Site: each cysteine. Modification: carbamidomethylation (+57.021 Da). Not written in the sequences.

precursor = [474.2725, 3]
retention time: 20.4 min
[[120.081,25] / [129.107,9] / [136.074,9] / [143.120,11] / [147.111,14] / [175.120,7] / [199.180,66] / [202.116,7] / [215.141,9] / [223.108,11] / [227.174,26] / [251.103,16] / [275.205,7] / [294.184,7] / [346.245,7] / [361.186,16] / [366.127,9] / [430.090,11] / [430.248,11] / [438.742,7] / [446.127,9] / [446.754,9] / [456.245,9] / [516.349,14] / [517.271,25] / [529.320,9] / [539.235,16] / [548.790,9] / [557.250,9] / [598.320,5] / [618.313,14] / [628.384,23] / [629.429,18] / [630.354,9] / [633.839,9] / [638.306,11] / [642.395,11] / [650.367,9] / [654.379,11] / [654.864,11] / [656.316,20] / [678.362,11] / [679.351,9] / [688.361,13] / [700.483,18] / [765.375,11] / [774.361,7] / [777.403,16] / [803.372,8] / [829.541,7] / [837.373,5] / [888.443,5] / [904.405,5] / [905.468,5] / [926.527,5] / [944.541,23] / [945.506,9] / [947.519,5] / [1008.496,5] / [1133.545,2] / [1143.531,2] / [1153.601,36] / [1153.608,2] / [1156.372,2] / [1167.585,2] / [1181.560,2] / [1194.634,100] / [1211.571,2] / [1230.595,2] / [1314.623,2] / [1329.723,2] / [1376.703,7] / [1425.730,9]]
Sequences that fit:
1. LISYDEALAVAKK (prob. 99%)
Modifications: none; Chemical formula: C65H109N15O20; Precursor mass error: -1.2 ppm; Share of listed intensity explained: 37%; Neutral mass: 1419.796 Da; Order taken from the database: S3-Y4, D5-E6, A9-V10
Annotation:
mz,ion
136.074,imm. Y
147.111,y1
199.180,a2
227.174,b2
275.205,y2
346.245,y3
366.127,SYD internal
516.349,y5
629.429,y6
700.483,y7
774.361,b7-H2O
905.468,b8
926.527,y9-H2O
944.541,y9
1194.634,y11

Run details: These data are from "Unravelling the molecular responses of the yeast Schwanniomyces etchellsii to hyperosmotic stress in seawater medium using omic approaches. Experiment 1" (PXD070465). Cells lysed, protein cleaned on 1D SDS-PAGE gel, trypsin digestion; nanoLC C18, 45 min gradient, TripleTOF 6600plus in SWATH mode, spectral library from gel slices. Recorded for this sample: organism: Schwanniomyces etchellsii; strain: CECT 11406; material: yeast cells. The sample was digested using trypsin. Recorded on TripleTOF 6600+.